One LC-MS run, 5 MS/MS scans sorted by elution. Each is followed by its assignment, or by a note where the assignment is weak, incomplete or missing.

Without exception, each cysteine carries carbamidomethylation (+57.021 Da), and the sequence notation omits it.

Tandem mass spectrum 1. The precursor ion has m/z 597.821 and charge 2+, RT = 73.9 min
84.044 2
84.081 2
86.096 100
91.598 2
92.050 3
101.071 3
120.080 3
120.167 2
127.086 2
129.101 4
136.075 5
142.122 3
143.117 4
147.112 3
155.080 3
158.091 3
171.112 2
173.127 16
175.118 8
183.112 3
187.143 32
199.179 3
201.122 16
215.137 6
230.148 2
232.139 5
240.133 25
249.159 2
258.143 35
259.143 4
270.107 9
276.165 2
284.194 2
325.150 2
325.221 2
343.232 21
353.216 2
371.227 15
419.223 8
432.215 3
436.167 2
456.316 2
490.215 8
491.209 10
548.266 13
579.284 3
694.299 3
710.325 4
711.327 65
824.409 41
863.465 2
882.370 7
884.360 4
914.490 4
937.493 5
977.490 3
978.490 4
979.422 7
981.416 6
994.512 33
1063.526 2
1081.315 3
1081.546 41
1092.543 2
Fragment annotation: E-H2O immonium (84.044) | L/I immonium (86.096) | Y immonium (136.075) | internal GL-CO (143.117) | y1-NH3 (158.091) | internal GL (171.112) | a2 (173.127) | y1 (175.118) | b2-H2O (183.112) | b2 (201.122) | a3 (230.148) | b3-H2O (240.133) | b3 (258.143) | y2 (276.165) | internal GLI (284.194) | a4 (343.232) | b4-H2O (353.216) | b4 (371.227) | y3 (419.223) | internal YEE[Methyl] (436.167) | y4 (548.266) | y5-NH3 (694.299) | y5 (711.327) | y6 (824.409) | y7 (937.493) | y8-NH3 (977.490) | y8 (994.512) | y9 (1081.546)
ID: ISGLIYEE[Methyl]TR, probability 90%
Cleavages seen: 9 of 9
Order taken from the database: none

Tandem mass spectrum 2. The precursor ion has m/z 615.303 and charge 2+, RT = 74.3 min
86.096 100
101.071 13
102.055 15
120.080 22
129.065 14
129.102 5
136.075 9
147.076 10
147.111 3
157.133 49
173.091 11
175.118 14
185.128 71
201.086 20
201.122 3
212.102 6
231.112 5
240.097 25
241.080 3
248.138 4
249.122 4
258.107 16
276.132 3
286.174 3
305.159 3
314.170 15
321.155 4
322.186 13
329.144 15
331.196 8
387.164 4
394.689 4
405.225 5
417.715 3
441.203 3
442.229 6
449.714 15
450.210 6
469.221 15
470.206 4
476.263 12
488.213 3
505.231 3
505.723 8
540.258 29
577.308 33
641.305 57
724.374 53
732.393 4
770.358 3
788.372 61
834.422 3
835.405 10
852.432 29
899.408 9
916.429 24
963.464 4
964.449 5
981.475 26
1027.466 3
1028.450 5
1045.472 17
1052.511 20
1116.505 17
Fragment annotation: -
ID: not identified

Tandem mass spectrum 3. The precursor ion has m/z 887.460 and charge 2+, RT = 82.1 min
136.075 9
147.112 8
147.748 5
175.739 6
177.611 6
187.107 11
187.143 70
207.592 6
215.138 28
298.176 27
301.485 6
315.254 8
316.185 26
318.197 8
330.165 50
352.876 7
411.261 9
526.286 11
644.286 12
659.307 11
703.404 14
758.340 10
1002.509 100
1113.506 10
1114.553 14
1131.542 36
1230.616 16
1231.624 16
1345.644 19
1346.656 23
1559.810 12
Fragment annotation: -
ID: no reliable match

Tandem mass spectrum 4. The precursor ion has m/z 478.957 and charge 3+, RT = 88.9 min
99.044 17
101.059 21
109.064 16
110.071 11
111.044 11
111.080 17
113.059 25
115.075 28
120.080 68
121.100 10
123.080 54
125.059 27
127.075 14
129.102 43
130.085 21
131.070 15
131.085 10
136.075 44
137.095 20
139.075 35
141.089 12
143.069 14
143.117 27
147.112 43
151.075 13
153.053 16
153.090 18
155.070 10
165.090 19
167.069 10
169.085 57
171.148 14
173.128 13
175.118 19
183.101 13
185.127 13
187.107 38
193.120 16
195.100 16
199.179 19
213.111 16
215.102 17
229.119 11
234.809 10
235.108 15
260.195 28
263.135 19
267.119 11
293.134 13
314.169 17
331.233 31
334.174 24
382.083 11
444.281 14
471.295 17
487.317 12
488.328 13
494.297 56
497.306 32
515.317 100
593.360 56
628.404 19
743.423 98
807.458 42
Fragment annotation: y1-H2O (129.102) | y1-NH3 (130.085) | Y immonium (136.075) | y1 (147.112) | y2 (260.195) | internal DVV (314.169) | y3 (331.233) | internal VYA (334.174) | b4 (444.281) | b9^2 (471.295) | y4 (494.297) | b5-H2O (497.306) | b5 (515.317) | y5 (593.360) | b6 (628.404) | b7 (743.423) | y7 (807.458)
ID: K[Methyl]TVTALDVVYALK, probability 90%
Cleavages seen: 9 of 12
Order taken from the database: K1-T4

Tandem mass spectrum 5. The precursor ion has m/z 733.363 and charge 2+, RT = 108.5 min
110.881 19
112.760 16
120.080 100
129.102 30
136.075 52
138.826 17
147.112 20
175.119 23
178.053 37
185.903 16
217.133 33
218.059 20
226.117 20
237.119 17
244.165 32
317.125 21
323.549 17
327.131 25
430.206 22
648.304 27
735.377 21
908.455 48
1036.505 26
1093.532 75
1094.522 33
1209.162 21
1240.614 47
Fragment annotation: F immonium (120.080) | b3 (226.117) | b5 (430.206) | y5 (648.304) | y7 (908.455) | y8 (1036.505) | y9 (1093.532) | y10 (1240.614)
ID: AGPFGQLFRPDNF, probability 75%; else AGPFGQIFRPDNF, probability 10%
I/L variants: identical fragment masses.

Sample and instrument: Conditions of this sample: organism: bacterioplankton community (unclassified bacteria); material: seawater, 0.2-3 µm filter fraction (free-living bacteria); setting: coastal North Sea, 1 m depth, spring phytoplankton bloom; time: sampling day 7; time of day: 9 pm (late); fraction: gel slice 19. Enzymatic digestion was performed using trypsin. The mass spectrometer used was Q Exactive, with HCD as the fragmentation method.